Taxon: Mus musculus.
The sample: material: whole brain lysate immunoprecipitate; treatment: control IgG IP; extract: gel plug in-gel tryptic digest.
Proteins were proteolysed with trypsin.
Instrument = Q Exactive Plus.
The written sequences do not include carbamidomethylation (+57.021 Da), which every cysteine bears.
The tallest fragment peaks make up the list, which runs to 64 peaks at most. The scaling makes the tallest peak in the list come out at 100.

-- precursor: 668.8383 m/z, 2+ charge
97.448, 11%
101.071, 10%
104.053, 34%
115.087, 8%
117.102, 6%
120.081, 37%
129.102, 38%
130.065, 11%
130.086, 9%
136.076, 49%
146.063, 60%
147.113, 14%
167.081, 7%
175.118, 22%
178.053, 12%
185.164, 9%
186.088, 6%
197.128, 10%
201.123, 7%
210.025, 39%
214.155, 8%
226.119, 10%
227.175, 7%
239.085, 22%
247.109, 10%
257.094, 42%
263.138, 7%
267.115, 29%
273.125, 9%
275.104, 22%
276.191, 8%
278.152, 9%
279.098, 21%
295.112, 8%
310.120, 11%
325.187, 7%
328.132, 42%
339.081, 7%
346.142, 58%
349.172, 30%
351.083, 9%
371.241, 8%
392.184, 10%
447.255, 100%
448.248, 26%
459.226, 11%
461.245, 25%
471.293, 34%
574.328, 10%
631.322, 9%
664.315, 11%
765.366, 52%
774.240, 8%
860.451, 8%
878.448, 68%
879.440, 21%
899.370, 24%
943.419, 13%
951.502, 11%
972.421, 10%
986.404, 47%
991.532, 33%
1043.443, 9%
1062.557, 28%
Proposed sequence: (+26)-M(ox)TAILTTDVSDK [0.85]
PTMs: an acetaldehyde adduct on the N-terminus and oxidation on M1; Calculated mass: 1335.6592 Da; Precursor mass error: +2.1 ppm; Intensity explained: 44%; Cleavages seen: 8 of 11; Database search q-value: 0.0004; Protein's organism: Mus musculus; Precursor neutral mass: 1335.662 Da
Marked peaks:
y1 147.113
y3 349.172
y4 448.248
y6 664.315
y7 765.366
y8 878.448
y9 991.532
y10 1062.557
b2 275.104
b3 346.142
b4 459.226
y1-H2O 129.102
y1-NH3 130.086
b2-H2O 257.094
b3-H2O 328.132
a1 146.063
a2 247.109
internal IL 227.175
immonium M 104.053